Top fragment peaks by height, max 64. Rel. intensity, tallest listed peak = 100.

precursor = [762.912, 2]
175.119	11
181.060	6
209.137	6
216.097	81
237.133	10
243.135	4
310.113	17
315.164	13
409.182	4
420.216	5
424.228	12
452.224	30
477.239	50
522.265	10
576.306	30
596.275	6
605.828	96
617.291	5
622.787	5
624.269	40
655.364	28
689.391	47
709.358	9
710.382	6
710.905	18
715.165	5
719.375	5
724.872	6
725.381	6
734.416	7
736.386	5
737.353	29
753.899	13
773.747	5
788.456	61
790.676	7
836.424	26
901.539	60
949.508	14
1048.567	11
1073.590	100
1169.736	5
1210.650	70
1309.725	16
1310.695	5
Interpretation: SQVHD[Carbamidomethyl]IVLVGGSTR
How sure: high
Formula: C64H109N21O22 | Theoretical neutral mass: 1523.8056 Da | Bond coverage: 10 of 13 | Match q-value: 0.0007 | Protein match: Heat shock protein hsp-1 (hsp-1, P09446) | Taxon: Caenorhabditis elegans | Order not fixed by the main ion series: S1-Q2, G11-T13
Peak labels: 1073.590 -> y(10), 605.828 -> y(11)(2+), 216.097 -> b(2), 1210.650 -> y(11), 788.456 -> y(8), 901.539 -> y(9), 477.239 -> y(5), 689.391 -> y(7), 624.269 -> b(5), 576.306 -> y(6), 452.224 -> b(4), 737.353 -> b(6), 655.364 -> y(12)(2+), 836.424 -> b(7), 310.113 -> internal HD[Carbamidomethyl], 1309.725 -> y(12), 949.508 -> b(8), 315.164 -> b(3), 753.899 -> parent-H2O(2+), 424.228 -> a(4), 1048.567 -> b(9), 175.119 -> y(1), 237.133 -> internal VH, 522.265 -> internal VHD[Carbamidomethyl]I, 709.358 -> a(6), 209.137 -> internal VH-CO, 596.275 -> a(5), 710.382 -> y(13)-H2O(2+), 420.216 -> y(4), 409.182 -> internal VHD[Carbamidomethyl]

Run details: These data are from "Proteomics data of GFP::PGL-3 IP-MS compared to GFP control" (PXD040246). The sample analysed here came from Caenorhabditis elegans. Sample conditions: material: embryos; treatment: heat stress (26 °C); extract: GFP-Trap immunoprecipitation. The proteins underwent trypsin digestion. Setup: Orbitrap Exploris 480, HCD.